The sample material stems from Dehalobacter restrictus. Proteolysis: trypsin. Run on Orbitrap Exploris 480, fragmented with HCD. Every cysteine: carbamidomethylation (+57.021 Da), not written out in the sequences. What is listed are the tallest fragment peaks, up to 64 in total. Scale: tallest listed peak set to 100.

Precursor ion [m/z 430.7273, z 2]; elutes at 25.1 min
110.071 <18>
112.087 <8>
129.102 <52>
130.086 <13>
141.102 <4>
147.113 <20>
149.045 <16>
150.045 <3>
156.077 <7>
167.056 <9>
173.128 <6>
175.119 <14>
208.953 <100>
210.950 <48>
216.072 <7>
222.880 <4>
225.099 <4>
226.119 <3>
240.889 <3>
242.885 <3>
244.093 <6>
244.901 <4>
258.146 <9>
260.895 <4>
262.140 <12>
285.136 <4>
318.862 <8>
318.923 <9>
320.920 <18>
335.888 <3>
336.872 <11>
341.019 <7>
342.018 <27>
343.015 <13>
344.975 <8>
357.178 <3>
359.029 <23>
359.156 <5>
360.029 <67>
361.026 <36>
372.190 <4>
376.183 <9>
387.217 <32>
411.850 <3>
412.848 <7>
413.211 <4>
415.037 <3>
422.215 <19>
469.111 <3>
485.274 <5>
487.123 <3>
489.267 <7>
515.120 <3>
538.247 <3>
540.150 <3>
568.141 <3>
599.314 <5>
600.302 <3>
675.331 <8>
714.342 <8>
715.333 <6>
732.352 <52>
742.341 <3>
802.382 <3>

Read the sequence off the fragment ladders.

The precursor, m/z 430.7273 with charge state 2+, has neutral mass 859.440 Da.

y series, reading in from the C-terminus, initial value water plus a proton (19.018):
y1 147.113: +128.095 = K
y2 262.140: +115.027 = D
y3 376.183: +114.043 = N
y4 489.267: +113.084 = L/I
y(n) 675.331: +186.064 = possibly W, or A + D, or E + G (order not shown)
y(n) 732.352: +57.021 = G
From the final y ion to the whole peptide (MH+): 128.10 = K

b ions in order from the N-terminus, measured from a proton (1.007):
b(n) 372.190: +371.183 = a gap, not read here
b(n) 485.274: +113.084 = L/I
b(n) 599.314: +114.040 = N
b(n) 714.342: +115.028 = D
Remainder from the last b ion to MH+ minus water: 128.09 = K

Putting the steps together: KG[186.064]LNDK. This is not a full sequence. L = Leu or Ile.

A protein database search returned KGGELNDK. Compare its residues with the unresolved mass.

The gap of 186.064 is GE, calculated 186.064.
Calculated mass 859.440 Da; observed 859.440 Da.

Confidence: confident, 99%
Fragment matches:
y1 +K: 147.113
y2 +D: 262.140
y3 +N: 376.183
y4 +L: 489.267
y6 +GE: 675.331
y7 +G: 732.352
b4: 372.190
b5 +L: 485.274
b6 +N: 599.314
b7 +D: 714.342
y1-H2O: 129.102
y1-NH3: 130.086
y3-NH3: 359.156
y5-H2O: 600.302
b3-NH3: 226.119
precursor-NH3^2: 422.215
int. GGE: 244.093
int. ELN: 357.178